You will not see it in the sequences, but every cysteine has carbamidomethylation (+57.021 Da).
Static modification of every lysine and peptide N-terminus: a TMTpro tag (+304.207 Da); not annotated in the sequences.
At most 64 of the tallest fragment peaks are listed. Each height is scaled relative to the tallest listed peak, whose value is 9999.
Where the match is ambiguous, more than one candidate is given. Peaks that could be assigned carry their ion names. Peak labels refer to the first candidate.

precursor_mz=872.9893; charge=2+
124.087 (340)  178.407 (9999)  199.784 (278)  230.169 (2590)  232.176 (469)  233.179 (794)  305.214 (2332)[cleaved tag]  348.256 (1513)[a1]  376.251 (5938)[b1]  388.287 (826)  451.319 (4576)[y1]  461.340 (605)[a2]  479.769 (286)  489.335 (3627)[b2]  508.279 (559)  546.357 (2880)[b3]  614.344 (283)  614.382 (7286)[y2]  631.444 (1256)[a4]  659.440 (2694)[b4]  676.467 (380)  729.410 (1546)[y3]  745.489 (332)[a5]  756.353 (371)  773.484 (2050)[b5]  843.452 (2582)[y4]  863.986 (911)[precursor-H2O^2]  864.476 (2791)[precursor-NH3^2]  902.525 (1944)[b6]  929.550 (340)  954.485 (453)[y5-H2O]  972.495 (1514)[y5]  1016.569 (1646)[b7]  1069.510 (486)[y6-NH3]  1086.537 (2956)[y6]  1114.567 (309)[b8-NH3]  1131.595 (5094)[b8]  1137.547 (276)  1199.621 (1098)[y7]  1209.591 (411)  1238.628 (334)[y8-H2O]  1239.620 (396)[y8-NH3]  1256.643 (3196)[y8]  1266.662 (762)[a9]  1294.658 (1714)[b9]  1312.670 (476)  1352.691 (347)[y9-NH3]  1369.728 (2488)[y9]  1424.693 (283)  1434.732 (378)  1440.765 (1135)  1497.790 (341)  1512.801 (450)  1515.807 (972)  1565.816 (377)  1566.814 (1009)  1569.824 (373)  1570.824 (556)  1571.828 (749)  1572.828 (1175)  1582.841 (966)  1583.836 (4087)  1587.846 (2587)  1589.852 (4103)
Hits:
1. ALGLNENDYK | almost certain, 99%
Chemical formula: C65[13C]14H127N15[15N]4O24
Mass error: -0.7 ppm
Cleavages seen: 9 of 9
Protein match: Unconventional myosin-VI (MYO6, Q9UM54)
Location: 741-750
Organism: Homo sapiens
Residues whose order the peaks leave open: none

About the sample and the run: Organism of origin: Homo sapiens. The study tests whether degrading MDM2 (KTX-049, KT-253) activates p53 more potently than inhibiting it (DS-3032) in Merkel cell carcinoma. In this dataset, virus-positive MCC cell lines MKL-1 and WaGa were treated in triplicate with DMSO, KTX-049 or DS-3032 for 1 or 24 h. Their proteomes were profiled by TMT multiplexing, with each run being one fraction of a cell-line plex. Protease for the digest: trypsin. Fragmentation was carried out by HCD, with Orbitrap Fusion Lumos as the instrument.